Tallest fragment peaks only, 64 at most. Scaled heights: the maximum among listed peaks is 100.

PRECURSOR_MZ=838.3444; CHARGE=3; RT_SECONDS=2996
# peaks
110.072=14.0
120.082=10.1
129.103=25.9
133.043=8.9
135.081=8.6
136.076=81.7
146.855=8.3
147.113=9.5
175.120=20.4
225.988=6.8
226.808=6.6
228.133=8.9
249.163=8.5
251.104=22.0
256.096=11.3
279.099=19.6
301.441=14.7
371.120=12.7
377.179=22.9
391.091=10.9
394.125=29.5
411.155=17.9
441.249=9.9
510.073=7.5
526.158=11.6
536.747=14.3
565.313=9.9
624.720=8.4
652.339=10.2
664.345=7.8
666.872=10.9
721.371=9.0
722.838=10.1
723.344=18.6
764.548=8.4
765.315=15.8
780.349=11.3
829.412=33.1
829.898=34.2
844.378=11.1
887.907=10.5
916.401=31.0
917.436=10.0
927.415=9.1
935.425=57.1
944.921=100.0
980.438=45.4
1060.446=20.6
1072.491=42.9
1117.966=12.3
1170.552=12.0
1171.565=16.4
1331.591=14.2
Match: YDDC[Carbamidomethyl]AGGSQDLC[Carbamidomethyl]VHGLC[Carbamidomethyl]IDSDR - 99%
Modifications: carbamidomethylation on C4, carbamidomethylation on C12 and carbamidomethylation on C17 | Mass error: +2.4 ppm | Matched intensity: 64% | Bond coverage: 16 of 21 | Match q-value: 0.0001 | Species: Danio rerio | Precursor neutral mass: 2512.011 Da | Stretches of unproven order: Y1-D2, G15-L16, C17-D19, S20-D21
Matched peaks: y17^2 at 944.921, immonium Y at 136.076, y8 at 935.425, y18^2 at 980.438, y9 at 1072.491, y16^2 at 916.401, b3 at 394.125, y3 at 377.179, a2 at 251.104, y19^2 at 1060.446, y1 at 175.120, b2 at 279.099, y10 at 1171.565, y6 at 765.315, y9^2 at 536.747, y11 at 1331.591, immonium H at 110.072, y20^2 at 1117.966, y13^2 at 780.349, y14^2 at 844.378, int. DDC[Carbamidomethyl] at 391.091, y15^2 at 887.907, y12^2 at 722.838, immonium C(cam) at 133.043

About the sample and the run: The sample originates from Danio rerio. Sample details: material: gastrointestinal tract. Proteins were cut into peptides with trypsin. Fragmentation: HCD; instrument: Q Exactive HF.